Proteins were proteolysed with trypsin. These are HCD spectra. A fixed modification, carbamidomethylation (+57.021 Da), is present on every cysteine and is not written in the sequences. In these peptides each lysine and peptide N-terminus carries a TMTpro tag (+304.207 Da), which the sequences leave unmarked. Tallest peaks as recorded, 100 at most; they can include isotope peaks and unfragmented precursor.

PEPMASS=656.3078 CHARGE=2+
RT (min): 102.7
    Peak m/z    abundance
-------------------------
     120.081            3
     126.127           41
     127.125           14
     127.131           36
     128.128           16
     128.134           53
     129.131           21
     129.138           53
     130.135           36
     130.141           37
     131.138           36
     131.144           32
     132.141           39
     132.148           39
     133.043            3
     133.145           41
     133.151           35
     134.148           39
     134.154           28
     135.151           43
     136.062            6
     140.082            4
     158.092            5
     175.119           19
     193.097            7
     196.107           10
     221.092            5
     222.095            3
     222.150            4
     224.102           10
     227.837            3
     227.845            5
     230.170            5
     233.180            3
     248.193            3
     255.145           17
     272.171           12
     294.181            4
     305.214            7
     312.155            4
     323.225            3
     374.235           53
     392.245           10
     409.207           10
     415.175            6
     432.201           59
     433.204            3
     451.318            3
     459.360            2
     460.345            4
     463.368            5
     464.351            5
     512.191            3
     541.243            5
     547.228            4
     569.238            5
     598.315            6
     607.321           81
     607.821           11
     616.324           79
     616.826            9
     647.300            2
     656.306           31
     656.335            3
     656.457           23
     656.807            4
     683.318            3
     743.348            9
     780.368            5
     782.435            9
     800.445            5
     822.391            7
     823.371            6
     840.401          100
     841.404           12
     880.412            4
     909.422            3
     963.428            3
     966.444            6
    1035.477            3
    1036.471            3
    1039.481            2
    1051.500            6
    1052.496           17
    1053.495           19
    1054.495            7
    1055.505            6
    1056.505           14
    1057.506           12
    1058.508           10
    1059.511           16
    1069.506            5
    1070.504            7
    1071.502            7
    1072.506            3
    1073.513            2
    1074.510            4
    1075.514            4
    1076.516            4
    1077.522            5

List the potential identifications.
S[+79.9663]PPVDCPR
Conf.: 99%

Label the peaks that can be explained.
840.401,y7
607.321,p-H3PO4^2
432.201,y3
129.138,reporter ion
128.134,reporter ion
135.151,reporter ion
126.127,reporter ion
133.145,reporter ion
132.141,reporter ion
132.148,reporter ion
134.148,reporter ion
130.141,reporter ion
131.138,reporter ion
127.131,reporter ion
130.135,reporter ion
133.151,reporter ion
131.144,reporter ion
656.306,p^2
134.154,reporter ion
129.131,reporter ion
175.119,y1
255.145,y2-NH3
128.128,reporter ion
127.125,reporter ion
272.171,y2
841.404,y7 iso1
607.821,p-H3PO4^2 iso1
409.207,internal PPVD
782.435,b5-H3PO4
743.348,y6
305.214,tag ion
822.391,y7-H2O
415.175,y3-NH3
823.371,y7-NH3
158.092,y1-NH3
569.238,internal PPVDC
656.807,p^2 iso1
312.155,internal PVD
880.412,b5
547.228,y4
294.181,internal PPV
133.043,immonium C(cam)
433.204,y3 iso1
647.300,p-H2O^2

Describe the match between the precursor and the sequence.
theoretical_mz=656.3080; error=-0.3 ppm.

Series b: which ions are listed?
b5.

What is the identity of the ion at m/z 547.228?
The signal at m/z 547.228 is annotated y4: the last 4 residues (DCPR), charge 1+.